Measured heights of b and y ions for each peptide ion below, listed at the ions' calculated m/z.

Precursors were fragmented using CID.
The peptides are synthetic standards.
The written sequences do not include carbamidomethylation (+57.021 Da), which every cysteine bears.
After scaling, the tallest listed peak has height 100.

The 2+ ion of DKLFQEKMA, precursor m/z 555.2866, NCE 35
221.095 8 y2
244.129 9 b2
252.644 3 b4++
316.674 1 b5++
349.190 7 y3
357.213 14 b3
377.184 2 y6++
381.195 2 b6++
433.726 4 y7++
445.243 6 b7++
478.233 12 y4
497.773 56 y8++
504.282 12 b4
510.763 100 b8++
606.292 9 y5
632.340 7 b5
753.360 34 y6
761.383 11 b6
866.444 28 y7
889.478 31 b7
1020.518 2 b8

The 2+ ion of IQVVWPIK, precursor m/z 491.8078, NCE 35
242.150 39 b2
341.218 14 b3
357.250 9 y3
435.266 6 y7++
440.287 6 b4
543.329 13 y4
626.366 4 b5
642.397 29 y5
741.466 100 y6
836.503 4 b7
869.524 4 y7

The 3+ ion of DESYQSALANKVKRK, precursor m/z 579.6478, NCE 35
245.077 9 b2
332.109 3 b3
422.280 2 y7++
478.822 2 y8++
514.340 2 y9++
530.377 1 y4
557.856 16 y10++
621.886 13 y11++
703.417 28 y12++
746.933 100 y13++
795.915 2 b14++